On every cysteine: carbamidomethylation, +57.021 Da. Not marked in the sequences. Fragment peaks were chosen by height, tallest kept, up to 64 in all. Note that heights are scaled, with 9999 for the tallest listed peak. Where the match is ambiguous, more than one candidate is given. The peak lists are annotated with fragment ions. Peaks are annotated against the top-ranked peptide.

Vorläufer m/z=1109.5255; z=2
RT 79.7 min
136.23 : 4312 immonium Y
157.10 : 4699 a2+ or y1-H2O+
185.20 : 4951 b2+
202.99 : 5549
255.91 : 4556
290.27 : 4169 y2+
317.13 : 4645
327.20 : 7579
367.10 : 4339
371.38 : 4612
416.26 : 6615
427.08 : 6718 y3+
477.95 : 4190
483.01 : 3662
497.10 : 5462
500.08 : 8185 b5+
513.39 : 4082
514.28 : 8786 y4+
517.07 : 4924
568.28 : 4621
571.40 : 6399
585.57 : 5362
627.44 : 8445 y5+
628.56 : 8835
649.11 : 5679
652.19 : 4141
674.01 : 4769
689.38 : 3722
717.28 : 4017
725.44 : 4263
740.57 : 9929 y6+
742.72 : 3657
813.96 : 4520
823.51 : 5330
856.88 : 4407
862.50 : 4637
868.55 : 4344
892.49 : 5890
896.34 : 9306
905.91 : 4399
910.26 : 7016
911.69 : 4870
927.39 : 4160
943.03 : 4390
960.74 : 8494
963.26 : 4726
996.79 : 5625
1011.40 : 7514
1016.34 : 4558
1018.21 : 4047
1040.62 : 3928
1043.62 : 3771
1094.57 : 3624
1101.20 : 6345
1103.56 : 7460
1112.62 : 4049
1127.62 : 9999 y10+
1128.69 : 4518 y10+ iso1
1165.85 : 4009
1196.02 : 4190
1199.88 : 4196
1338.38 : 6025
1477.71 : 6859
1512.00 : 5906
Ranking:
  ALEDALEDYAGCAVIISHDR 99%
Calculated monoisotopic mass: 2217.0372 Da
Mass error: -0.3 ppm
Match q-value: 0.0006
Protein match: Energy-dependent translational throttle protein EttA (ettA, A0A1S1P0Y7)
Protein's organism: Methylorubrum extorquens
Precursor neutral mass: 2217.036 Da
Order taken from the database: A1-L2, E3-A5, L6-A10, G11-V14, D19-R20

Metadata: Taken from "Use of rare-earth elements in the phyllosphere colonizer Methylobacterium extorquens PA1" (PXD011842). Taxon: Methylorubrum extorquens PA1. Experimental condition: strain: PA1; material: bacterial cells. Proteins were subjected to digestion with trypsin. Fragment spectra were generated by HCD and measured on Orbitrap Fusion. Expect fragment mass errors of up to 0.5 m/z.